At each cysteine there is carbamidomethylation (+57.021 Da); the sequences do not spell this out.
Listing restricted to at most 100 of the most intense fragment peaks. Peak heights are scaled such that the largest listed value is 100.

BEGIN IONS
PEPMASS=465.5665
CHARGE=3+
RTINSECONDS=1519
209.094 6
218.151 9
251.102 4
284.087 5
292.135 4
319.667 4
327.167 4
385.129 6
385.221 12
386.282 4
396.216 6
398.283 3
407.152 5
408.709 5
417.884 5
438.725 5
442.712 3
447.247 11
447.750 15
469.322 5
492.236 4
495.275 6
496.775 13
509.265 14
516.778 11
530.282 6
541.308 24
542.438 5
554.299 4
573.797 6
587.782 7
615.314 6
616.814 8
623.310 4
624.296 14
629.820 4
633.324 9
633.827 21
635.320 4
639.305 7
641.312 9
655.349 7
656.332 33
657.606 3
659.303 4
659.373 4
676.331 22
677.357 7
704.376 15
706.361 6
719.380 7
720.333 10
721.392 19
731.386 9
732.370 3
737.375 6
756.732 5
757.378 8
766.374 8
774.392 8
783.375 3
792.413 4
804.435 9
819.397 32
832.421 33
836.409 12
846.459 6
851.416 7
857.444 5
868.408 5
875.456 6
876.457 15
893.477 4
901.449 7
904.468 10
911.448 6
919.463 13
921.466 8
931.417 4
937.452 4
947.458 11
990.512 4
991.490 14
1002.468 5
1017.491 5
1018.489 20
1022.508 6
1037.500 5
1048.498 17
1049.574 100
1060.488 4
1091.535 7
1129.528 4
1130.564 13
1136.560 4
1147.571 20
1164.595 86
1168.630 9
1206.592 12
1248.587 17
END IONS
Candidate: ETDGVRIDYQAK (very strong)
Theoretical neutral mass: 1393.6838 Da; Intensity explained: 36%; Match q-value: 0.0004; Measured neutral mass: 1393.678 Da
Fragment assignments: 218.151 -> y_2, 385.129 -> b_4-H2O, 407.152 -> DYQ internal, 438.725 -> y_7-NH3²⁺, 447.247 -> y_7²⁺, 492.236 -> y_4-NH3, 496.775 -> y_8²⁺, 509.265 -> y_4, 516.778 -> y_9-NH3²⁺, 573.797 -> y_10-H2O²⁺, 624.296 -> y_5, 633.324 -> y_11²⁺, 719.380 -> y_6-H2O, 737.375 -> y_6, 868.408 -> b_8-H2O, 875.456 -> y_7-H2O, 876.457 -> y_7-NH3, 893.477 -> y_7, 1049.574 -> y_9, 1147.571 -> y_10-NH3, 1164.595 -> y_10, 1248.587 -> b_11

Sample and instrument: Digestion enzyme: trypsin. Run on timsTOF Pro.